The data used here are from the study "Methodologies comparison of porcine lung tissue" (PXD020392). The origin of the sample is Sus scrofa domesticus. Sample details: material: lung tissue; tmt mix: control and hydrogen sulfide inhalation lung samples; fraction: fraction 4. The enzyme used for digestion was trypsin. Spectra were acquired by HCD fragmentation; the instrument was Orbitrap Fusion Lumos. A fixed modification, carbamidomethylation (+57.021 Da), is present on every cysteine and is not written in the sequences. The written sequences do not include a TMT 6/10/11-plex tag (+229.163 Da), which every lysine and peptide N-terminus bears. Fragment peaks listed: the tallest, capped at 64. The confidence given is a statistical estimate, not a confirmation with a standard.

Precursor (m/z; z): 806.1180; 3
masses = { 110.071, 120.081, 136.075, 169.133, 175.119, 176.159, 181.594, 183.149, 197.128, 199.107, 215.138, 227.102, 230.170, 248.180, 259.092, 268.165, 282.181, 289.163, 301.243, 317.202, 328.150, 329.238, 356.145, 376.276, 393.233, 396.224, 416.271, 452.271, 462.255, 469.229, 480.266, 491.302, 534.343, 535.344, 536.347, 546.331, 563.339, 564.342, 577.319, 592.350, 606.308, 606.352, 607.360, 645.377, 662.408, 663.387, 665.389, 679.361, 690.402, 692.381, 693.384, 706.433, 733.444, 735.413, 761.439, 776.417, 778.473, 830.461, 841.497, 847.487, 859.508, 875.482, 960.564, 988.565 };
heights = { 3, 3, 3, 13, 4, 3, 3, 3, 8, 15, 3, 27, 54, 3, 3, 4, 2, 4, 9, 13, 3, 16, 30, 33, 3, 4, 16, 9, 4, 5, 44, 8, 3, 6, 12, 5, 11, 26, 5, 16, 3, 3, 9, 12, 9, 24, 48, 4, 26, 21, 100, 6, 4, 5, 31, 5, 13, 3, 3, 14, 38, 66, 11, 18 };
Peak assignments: 376.276 -> y1 +K; 491.302 -> y2 +D; 592.350 -> y3 +T; 663.387 -> y4 +A; 859.508 -> y6 +PV; 960.564 -> y7 +T; 317.202 -> b1 +S; 480.266 -> b2 +Y; 577.319 -> b3 +P; 690.402 -> b4 +I; 761.439 -> b5 +A; 875.482 -> b6 +N; 988.565 -> b7 +I; 645.377 -> y4-H2O; 841.497 -> y6-H2O; 462.255 -> b2-H2O; 452.271 -> a2; 662.408 -> a4; 733.444 -> a5; 847.487 -> a6; 268.165 -> internal-PVA; 282.181 -> internal-PIA; 356.145 -> internal-PEE; 396.224 -> internal-PIAN; 469.229 -> internal-IPEE; 136.075 -> immonium Y; 230.170 -> whole tag
Sequence: SYPIANIPEELTPVATDK (confidence 99%)
PTMs: only the fixed ones; Molecular formula: C104[13C]8H180N22[15N]2O34; Monoisotopic mass: 2415.3303 Da; Backbone bonds with an ion: 13 of 17; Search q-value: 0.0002; Residues the ladder does not order: P8-L11, P13-V14